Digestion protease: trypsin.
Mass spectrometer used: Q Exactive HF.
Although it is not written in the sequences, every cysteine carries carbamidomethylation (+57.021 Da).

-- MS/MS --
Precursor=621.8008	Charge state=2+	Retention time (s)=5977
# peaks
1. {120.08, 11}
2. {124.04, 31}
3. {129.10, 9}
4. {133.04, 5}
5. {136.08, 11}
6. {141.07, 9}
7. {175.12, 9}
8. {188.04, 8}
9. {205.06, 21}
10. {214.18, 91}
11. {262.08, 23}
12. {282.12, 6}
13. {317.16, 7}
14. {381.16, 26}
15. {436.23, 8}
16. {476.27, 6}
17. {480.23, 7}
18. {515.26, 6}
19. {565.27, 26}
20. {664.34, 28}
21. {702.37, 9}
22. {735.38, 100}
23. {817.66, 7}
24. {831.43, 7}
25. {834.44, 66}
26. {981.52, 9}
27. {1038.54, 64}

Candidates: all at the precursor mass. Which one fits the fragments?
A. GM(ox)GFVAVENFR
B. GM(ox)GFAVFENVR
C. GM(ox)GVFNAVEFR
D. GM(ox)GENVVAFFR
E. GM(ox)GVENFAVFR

Option A. Matched b and y ions per candidate: 10 for A, 7 for B, 6 for C, 5 for D and 5 for E.

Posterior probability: 99%
Peak assignments:
y(1)	175.12
y(3)	436.23
y(4)	565.27
y(5)	664.34
y(6)	735.38
y(7)	834.44
y(8)	981.52
y(9)	1038.54
b(2)	205.06
b(3)	262.08
b(2)-CH4SO	141.07
Imm-F	120.08